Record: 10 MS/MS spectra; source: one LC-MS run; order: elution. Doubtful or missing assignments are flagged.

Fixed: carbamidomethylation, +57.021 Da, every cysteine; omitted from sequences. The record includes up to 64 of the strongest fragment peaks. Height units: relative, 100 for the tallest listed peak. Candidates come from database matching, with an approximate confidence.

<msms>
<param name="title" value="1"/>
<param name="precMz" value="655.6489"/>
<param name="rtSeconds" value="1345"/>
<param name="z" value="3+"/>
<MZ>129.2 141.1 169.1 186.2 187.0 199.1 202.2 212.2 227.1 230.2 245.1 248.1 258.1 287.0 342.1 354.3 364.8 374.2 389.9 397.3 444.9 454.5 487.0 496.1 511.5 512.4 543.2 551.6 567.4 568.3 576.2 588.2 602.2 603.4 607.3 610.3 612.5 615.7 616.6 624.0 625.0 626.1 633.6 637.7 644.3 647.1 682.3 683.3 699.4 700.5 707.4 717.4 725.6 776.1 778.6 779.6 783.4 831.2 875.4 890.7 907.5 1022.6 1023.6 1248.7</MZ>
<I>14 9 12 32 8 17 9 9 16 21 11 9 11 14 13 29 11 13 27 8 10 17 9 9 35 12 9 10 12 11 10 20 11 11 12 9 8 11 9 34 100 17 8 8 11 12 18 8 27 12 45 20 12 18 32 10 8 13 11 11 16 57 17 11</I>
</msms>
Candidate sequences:
1. ANTQTSNPEN[+0.9840]EAPVHVQK (confidence 99%)
Chemical formula: C81H129N25O32; Intensity explained: 54%; Precursor neutral mass: 1963.925 Da
Matched peaks:
625.0  y11 2+
1022.6  y9
707.4  y6
511.5  y4 or y9 2+
186.2  b2
778.6  y7
354.3  y6 2+
389.9  y7 2+
699.4  b7-H2O
776.1  y14 2+
454.5  y8 2+
1023.6  y9 M+1
907.5  y8
287.0  b3
374.2  y3
169.1  b2-NH3
700.5  b7-H2O M+1
725.6  y13 2+
603.4  b6
890.7  y16 2+
1248.7  y11
576.2  y10 2+
779.6  y7 M+1
610.3  y5

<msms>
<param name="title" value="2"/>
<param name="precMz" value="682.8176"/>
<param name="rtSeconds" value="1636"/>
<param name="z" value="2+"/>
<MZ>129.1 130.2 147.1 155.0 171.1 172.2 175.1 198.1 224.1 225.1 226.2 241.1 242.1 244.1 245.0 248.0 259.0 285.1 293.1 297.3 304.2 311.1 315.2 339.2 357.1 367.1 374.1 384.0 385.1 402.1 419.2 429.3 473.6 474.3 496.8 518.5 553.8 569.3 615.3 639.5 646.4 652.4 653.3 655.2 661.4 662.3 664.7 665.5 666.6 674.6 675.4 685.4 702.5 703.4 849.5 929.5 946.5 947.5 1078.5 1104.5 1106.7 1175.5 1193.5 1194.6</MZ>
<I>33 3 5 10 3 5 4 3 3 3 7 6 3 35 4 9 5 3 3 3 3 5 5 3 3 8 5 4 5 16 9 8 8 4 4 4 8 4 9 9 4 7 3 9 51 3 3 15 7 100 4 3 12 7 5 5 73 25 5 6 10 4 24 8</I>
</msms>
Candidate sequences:
1. [+43.0058]-KSCPFSGENAPK (confidence 75%)
2. K[+43.0058]SCPFSGENAPK (confidence 15%)
The peaks do not settle the modification site.
Precursor neutral mass: 1363.621 Da
Matched peaks (top candidate):
946.5  y9
244.1  y2
129.1  y1-H2O
947.5  y9 M+1
1193.5  y11
402.1  b3-NH3
702.5  y7
1106.7  y10
615.3  y6
419.2  b3
553.8  y10 2+
429.3  y4
1194.6  y11 M+1
703.4  y7 M+1
226.2  y2-H2O
241.1  b2-H2O
1104.5  b10-NH3
315.2  y3
849.5  y8
147.1  y1
929.5  y9-NH3
172.2  b1
646.4  b5-NH3
1175.5  y11-H2O
297.3  y3-H2O
685.4  y7-NH3

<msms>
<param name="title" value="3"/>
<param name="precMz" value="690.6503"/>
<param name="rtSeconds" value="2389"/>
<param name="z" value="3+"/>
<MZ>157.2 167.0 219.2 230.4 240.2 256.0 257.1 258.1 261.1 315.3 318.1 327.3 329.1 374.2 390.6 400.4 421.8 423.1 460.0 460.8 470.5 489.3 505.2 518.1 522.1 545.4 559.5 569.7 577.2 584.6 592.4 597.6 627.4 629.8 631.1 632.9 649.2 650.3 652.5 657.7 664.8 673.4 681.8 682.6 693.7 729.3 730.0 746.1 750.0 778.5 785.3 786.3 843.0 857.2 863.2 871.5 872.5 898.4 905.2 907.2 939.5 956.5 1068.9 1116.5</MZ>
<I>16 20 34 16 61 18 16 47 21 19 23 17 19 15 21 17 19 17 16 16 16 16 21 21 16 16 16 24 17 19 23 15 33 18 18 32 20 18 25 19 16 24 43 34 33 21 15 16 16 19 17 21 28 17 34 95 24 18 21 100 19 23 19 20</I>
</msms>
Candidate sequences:
1. GSLAGDLAAQGEHN[+0.9840]SDGDVQK (confidence 85%)
2. GSLAGDLAAQ[+0.9840]GEHNSDGDVQK (confidence 5%)
The peaks do not settle the modification site.
Chemical formula: C83H132N26O36; Intensity explained: 33%; Precursor neutral mass: 2068.929 Da
Matched peaks (top candidate):
907.2  y18 2+
871.5  y17 2+
240.2  b3-H2O
258.1  b3
863.2  y8
693.7  y13 2+
843.0  y16 2+
729.3  y14 2+
329.1  b4
657.7  y12 2+
785.3  y15 2+
489.3  y4
374.2  y3

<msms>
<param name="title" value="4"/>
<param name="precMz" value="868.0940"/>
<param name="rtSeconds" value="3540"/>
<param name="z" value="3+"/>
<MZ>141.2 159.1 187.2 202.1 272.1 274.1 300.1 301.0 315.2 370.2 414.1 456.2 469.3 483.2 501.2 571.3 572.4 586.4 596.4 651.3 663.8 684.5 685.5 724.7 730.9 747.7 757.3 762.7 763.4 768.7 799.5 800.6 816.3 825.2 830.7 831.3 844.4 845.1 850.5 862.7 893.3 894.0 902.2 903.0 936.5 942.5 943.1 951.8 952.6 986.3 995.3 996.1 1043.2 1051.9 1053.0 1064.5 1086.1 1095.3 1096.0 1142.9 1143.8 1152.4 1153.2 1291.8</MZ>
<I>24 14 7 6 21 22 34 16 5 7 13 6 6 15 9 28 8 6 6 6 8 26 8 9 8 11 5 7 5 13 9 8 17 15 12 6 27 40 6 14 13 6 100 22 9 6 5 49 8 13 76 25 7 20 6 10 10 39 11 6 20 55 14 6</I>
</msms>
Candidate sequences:
1. IWNSLSVN[+0.9840]GHSDQVQHDLPAEVR (confidence 90%)
2. IWNSLSVNGHSDQ[+0.9840]VQHDLPAEVR (confidence 10%)
The peaks do not settle the modification site.
Chemical formula: C112H172N34O38; Intensity explained: 66%; Precursor neutral mass: 2601.260 Da
Matched peaks (top candidate):
902.2  y16 2+ or b16 2+
995.3  y18 2+
1152.4  y21 2+
951.8  y17 2+
1095.3  y20 2+
300.1  b2
571.3  y5
844.4  y15 2+
684.5  y6
274.1  y2
272.1  a2
1051.9  y19 2+
816.3  y14 2+
483.2  b4-H2O
159.1  immonium W
414.1  b3
768.7  y21 3+
830.7  y22 3+
747.7  y13 2+
1064.5  y9
1086.1  y20-H2O 2+
501.2  b4
799.5  y7
936.5  y8
685.5  y6 M+1
663.8  y18 3+
572.4  y5 M+1
1291.8  y11
1142.9  y21-H2O 2+
202.1  y3 2+
942.5  y17-H2O 2+
456.2  y4-H2O

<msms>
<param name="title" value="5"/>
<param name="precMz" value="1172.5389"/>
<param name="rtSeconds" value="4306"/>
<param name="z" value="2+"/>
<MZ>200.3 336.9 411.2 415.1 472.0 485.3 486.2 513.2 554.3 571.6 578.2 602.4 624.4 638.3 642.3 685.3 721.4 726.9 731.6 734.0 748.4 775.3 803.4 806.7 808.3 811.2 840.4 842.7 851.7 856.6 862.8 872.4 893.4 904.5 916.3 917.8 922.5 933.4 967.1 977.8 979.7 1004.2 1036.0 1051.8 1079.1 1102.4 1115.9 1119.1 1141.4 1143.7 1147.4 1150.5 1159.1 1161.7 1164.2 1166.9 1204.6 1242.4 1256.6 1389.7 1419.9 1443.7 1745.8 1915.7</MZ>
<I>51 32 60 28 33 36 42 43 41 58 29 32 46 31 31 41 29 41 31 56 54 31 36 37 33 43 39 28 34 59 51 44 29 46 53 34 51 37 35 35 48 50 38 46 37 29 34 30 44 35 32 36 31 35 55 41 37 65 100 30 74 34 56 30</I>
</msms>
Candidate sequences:
1. [+43.0058]-AKWGLPNDYPMTSASYSEQR (confidence 35%)
Precursor neutral mass: 2343.063 Da
Matched peaks:
1256.6  y11
1419.9  y12
411.2  b3-H2O
1745.8  y15
1051.8  y18 2+
486.2  b4
840.4  y7
1915.7  y17
415.1  y3-NH3

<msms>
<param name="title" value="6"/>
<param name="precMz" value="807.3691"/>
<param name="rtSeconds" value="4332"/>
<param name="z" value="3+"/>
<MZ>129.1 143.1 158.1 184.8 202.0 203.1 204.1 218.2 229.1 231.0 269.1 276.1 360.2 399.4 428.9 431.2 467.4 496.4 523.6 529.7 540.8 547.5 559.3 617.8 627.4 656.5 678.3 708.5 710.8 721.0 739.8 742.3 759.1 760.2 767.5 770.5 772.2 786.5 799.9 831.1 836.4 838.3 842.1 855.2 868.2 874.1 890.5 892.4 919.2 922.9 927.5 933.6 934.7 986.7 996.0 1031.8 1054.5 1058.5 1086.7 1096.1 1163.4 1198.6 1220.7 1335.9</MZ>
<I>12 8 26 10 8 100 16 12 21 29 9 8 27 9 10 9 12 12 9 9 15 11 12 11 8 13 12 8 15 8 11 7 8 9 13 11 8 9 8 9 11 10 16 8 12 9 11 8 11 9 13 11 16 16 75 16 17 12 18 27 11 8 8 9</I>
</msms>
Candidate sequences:
1. MVEAPIFHCN[+0.9840]GDDPEAVTFAAK (confidence 90%)
Chemical formula: C106H158N26O35S2; Intensity explained: 30%; Precursor neutral mass: 2419.085 Da
Matched peaks:
203.1  a2
231.0  b2
360.2  b3
129.1  y1-H2O
467.4  y9 2+
218.2  y2
836.4  y8
890.5  y16 2+
933.6  y9
770.5  b7-H2O
1163.4  y11
431.2  b4
269.1  y5 2+
1220.7  y12

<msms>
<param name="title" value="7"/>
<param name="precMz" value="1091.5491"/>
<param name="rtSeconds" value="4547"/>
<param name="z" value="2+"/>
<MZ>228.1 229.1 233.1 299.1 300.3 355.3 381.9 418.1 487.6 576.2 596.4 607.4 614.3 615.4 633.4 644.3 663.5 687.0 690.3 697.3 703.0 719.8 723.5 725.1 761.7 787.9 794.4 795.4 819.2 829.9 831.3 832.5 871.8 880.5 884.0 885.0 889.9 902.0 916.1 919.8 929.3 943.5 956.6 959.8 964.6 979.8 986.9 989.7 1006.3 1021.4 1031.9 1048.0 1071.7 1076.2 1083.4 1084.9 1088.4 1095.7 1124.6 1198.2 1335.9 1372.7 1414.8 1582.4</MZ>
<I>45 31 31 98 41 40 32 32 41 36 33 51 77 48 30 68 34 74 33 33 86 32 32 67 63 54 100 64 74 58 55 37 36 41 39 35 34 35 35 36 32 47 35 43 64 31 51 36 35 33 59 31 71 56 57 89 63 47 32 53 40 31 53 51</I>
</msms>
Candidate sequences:
1. [+43.0058]-AIADEAYAGDVVGIPNHGTLR (confidence 40%)
Precursor neutral mass: 2181.084 Da
Matched peaks:
794.4  y7
299.1  b3
614.3  b6
964.6  y9
795.4  y7 M+1
228.1  b2
697.3  y6

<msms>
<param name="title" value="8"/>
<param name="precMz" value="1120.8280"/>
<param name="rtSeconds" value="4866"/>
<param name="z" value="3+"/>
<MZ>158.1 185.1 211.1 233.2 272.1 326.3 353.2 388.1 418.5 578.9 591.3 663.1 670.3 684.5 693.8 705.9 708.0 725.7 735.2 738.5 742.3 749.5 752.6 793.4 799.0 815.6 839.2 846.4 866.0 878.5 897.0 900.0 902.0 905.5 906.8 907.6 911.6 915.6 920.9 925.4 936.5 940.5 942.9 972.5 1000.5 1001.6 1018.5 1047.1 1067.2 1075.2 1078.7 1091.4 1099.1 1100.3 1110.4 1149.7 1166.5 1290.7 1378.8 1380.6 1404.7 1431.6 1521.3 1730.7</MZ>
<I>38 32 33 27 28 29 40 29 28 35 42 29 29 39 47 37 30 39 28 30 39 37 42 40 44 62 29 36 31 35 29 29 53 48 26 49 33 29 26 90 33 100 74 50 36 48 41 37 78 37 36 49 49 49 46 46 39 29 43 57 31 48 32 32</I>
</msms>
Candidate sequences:
1. FRTFEGMASASEEDAPLAAGATAFDSHDDELT selected as M+1 (confidence 90%)
Chemical formula: C143H211N37O55S; Intensity explained: 19%; Precursor neutral mass: 3359.462 Da (M+1 peak)
Matched peaks:
940.5  b8
815.6  b15 2+
1149.7  y10
1378.8  y13
725.7  y14 2+
1078.7  y9
1000.5  b29 3+
866.0  y17 2+
1404.7  y28 2+
738.5  b6
233.2  y2
920.9  b17 2+

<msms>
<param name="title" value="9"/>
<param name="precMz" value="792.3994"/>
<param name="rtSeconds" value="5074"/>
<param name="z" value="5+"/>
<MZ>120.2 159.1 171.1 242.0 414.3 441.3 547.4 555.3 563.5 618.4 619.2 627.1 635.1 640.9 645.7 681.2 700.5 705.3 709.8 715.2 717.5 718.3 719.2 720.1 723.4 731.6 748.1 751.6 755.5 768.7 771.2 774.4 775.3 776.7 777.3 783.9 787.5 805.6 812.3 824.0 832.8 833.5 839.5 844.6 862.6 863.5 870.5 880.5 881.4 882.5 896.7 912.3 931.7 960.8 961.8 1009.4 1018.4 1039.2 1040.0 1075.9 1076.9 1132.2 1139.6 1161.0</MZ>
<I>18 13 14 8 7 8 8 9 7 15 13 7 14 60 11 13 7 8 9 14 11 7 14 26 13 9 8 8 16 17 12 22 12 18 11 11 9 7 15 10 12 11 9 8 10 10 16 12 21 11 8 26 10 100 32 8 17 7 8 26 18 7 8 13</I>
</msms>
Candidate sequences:
1. MYIHTSFPNNTFALGLDDPGTILWQ[+0.9840]DKPKQNPAAR (confidence 40%)
2. MYIHTSFPNNTFALGLDDPGTILWQDKPKQN[+0.9840]PAAR (confidence 10%)
3. MYIHTSFPNN[+0.9840]TFALGLDDPGTILWQDKPKQNPAAR (confidence 10%)
4. MYIHTSFPN[+0.9840]NTFALGLDDPGTILWQDKPKQNPAAR (confidence 10%)
The peaks do not settle the modification site.
Precursor neutral mass: 3956.961 Da
Matched peaks (top candidate):
960.8  y17 2+
640.9  y17 3+
881.4  y8
120.2  immonium F
1018.4  y18 2+
812.3  y22 3+
715.2  b6-H2O
159.1  immonium W
1161.0  y21 2+
880.5  b7
833.5  y14 2+
882.5  y8 M+1
414.3  y4

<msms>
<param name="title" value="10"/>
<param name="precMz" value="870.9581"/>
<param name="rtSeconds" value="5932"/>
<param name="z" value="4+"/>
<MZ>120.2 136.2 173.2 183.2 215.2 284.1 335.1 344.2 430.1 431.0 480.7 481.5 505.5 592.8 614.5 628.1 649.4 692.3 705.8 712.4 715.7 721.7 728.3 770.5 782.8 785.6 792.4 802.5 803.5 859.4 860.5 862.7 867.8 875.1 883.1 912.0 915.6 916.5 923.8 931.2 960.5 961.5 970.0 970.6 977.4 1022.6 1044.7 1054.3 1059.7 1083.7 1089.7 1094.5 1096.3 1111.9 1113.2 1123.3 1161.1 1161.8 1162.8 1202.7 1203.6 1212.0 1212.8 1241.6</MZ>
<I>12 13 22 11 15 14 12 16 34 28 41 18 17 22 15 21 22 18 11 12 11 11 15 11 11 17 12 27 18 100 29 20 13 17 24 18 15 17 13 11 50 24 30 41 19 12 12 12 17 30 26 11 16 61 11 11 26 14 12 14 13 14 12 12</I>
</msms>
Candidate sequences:
1. LTFVN[+0.9840]GHLVASLSDLDRVPEGVTVTPLNEAMGK (confidence 85%)
Chemical formula: C153H250N40O50S; Intensity explained: 40%; Precursor neutral mass: 3479.803 Da
Matched peaks:
859.4  y8
1111.9  b21 2+
960.5  y9
480.7  y9 2+
430.1  y8 2+
970.0  b18 2+
860.5  y8 M+1
1161.1  b22 2+
961.5  y9 M+1
649.4  y6
1059.7  y10
344.2  b3-H2O
215.2  b2
1202.7  b23-H2O 2+
335.1  y3
120.2  immonium F
770.5  b7

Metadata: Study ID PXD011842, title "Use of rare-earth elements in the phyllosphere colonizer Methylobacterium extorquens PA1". The biological material was derived from Methylorubrum extorquens PA1. Sample conditions: strain: PA1; material: bacterial cells. Proteolytic enzyme: trypsin. MS instrument: Orbitrap Fusion | fragmentation: HCD. The fragment scans are low resolution (about ±0.5 m/z).